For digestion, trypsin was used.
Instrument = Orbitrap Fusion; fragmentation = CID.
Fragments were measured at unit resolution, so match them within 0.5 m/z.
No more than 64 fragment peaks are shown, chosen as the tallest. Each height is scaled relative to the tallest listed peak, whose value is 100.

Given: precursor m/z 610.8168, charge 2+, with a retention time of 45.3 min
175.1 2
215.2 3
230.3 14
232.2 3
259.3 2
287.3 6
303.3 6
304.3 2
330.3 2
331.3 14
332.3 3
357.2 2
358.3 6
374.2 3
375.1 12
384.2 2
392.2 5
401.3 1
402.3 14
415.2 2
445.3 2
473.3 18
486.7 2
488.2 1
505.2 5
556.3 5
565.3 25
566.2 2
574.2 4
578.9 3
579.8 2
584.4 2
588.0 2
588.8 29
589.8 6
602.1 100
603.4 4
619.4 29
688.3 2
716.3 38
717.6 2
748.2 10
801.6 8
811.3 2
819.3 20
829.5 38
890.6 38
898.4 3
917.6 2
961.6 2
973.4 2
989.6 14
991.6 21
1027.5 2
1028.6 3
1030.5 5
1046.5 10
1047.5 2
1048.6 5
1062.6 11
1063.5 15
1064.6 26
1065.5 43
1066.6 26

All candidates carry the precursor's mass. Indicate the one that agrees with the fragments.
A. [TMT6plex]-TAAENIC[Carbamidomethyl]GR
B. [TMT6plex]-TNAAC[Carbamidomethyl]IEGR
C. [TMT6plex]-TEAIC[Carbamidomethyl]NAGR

Best fit: A

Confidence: confident, 99%
Marked peaks:
mz,ion
175.1,y1
215.2,y2-NH3
232.2,y2
303.3,a1
331.3,b1
375.1,y3-NH3 or y6++
392.2,y3
402.3,b2
473.3,b3
505.2,y4
584.4,b4-H2O
602.1,precursor-H2O++
619.4,y5
716.3,b5
748.2,y6
811.3,b6-H2O
819.3,y7
829.5,b6
890.6,y8
989.6,b7
1028.6,b8-H2O
1046.5,b8
1047.5,b8 iso1